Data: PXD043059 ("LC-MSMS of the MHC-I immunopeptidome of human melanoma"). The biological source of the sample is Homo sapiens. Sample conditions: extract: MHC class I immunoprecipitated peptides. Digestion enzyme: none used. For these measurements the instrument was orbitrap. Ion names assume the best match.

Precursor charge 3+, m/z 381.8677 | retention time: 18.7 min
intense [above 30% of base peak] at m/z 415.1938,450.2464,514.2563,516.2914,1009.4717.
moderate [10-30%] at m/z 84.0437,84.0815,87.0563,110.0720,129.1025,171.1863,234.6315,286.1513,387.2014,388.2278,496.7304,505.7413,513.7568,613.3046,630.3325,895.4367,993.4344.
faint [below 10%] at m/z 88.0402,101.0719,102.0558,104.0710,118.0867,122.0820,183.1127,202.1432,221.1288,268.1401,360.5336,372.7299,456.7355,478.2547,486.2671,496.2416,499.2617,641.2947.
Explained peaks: 118.0867 = y1+; 388.2278 = y3+; 516.2914 = y4+; 630.3325 = y5+; 286.1513 = b2+; 415.1938 = b3+; 514.2563 = b4+; 456.7355 = b7++; 513.7568 = b8++; 499.2617 = y4-NH3+; 613.3046 = y5-NH3+; 268.1401 = b2-H2O+; 895.4367 = b7-NH3+; 1009.4717 = b8-NH3+; 387.2014 = a3+; 486.2671 = a4+; 84.0437 = imm. E-H2O; 87.0563 = imm. N; 101.0719 = imm. Q; 102.0558 = imm. E
What it could be:
* REEVNQRNV - high
Mods: none
Formula: C45H78N18O17
Calculated mass: 1142.5792 Da
Bonds covered: 7 of 8
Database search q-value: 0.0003
Organism: Homo sapiens
Order not shown by the fragments: R1-E2